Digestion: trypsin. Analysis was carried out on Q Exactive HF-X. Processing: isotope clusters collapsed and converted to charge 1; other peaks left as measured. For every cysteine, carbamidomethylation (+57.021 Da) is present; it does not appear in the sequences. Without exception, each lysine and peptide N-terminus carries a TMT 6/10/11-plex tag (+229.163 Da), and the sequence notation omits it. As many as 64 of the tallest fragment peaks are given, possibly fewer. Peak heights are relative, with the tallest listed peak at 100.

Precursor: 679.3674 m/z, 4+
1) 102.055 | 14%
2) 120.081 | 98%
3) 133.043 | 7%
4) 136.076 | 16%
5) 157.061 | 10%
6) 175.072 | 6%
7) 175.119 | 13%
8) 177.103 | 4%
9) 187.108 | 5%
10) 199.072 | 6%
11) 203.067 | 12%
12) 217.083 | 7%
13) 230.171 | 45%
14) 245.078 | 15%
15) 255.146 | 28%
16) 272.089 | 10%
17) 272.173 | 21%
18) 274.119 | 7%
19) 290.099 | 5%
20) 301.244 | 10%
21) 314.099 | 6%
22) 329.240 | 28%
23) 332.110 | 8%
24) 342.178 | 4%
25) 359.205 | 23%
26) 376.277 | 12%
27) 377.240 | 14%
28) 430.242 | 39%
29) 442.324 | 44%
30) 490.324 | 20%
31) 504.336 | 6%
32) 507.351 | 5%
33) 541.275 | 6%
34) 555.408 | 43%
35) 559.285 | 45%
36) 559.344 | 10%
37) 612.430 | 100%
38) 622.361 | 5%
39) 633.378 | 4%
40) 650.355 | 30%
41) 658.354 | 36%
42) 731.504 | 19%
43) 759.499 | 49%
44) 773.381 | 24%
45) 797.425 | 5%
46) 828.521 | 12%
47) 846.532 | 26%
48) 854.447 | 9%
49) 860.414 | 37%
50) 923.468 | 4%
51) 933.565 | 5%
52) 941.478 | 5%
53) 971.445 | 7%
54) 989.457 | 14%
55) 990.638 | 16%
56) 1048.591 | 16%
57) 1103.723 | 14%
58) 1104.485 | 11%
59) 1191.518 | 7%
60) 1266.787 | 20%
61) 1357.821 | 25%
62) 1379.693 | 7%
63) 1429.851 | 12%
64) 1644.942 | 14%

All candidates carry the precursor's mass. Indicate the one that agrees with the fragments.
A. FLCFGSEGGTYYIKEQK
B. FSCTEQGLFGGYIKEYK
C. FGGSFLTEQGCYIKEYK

A, FLCFGSEGGTYYIKEQK.

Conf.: high
Peaks accounted for: immonium E 102.055; immonium F 120.081; immonium C(cam) 133.043; immonium Y 136.076; whole tag 230.171; y1 376.277; b1 377.240; b2 490.324; y2 504.336; a3 622.361; y3 633.378; b3 650.355; b4 797.425; b5 854.447; b6-H2O 923.468; b6 941.478; y4 990.638; y5 1103.723; y6 1266.787; y7 1429.851; y10 1644.942